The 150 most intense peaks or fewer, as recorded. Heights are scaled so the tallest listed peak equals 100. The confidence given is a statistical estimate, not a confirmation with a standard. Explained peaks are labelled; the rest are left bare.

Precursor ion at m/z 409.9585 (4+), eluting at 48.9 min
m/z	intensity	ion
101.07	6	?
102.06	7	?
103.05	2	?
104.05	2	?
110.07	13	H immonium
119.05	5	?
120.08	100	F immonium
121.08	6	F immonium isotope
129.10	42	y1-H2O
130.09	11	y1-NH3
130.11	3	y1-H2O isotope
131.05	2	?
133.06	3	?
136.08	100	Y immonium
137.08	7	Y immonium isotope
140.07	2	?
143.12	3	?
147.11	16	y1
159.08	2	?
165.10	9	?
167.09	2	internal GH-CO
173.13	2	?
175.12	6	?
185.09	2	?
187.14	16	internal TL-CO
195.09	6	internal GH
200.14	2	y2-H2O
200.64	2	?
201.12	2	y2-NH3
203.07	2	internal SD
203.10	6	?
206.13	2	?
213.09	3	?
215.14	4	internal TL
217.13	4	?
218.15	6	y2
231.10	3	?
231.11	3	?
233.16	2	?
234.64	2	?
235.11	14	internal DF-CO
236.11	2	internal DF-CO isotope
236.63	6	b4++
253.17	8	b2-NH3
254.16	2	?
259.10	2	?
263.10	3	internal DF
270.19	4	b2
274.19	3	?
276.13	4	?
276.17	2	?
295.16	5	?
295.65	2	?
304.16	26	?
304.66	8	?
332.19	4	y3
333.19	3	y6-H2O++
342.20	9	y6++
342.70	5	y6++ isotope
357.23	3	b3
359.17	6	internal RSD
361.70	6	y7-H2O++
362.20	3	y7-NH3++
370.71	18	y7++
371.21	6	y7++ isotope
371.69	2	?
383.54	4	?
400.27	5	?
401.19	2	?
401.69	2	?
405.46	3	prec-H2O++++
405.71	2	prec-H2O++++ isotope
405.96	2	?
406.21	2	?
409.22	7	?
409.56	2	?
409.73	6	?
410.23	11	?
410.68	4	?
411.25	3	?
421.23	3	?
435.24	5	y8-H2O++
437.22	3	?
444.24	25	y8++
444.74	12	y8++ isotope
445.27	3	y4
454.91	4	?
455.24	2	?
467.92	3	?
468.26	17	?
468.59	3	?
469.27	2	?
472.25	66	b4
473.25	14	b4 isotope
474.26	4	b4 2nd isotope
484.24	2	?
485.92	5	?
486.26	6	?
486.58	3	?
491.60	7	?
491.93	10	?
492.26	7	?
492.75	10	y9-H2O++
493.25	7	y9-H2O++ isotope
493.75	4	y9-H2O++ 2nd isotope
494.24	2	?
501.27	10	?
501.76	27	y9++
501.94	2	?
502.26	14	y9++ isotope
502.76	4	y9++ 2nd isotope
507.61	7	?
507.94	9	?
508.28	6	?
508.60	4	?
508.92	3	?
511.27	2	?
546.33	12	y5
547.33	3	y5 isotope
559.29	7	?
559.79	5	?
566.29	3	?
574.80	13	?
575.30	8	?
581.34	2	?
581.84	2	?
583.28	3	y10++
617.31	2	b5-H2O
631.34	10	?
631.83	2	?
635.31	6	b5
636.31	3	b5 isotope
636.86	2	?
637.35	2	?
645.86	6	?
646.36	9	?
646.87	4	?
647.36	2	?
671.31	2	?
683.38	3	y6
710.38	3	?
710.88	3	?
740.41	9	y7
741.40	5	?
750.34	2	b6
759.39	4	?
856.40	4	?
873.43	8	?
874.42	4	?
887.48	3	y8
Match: LRSDYDFGHTLNAK [firm, 99%]
Modified residues: none; Molecular formula: C72H109N21O23; Calculated monoisotopic mass: 1635.8005 Da; Intensity explained: 62%; Backbone bonds with an ion: 12 of 13; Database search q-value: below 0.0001; Order not shown by the fragments: L1-R2
Probably co-isolated: FQTLFKNQYGHVR (4+), giving 175.12 -> y1, 274.19 -> y2, 276.13 -> b2, 411.25 -> y3, 631.34 -> y5, 759.39 -> y6, 873.43 -> y7

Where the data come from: Conditions of this sample: material: tempeh; extract: SDS lysate, S-Trap tryptic peptides. Proteins were cut into peptides with trypsin. Fragment spectra were generated by HCD and measured on Orbitrap Exploris 480.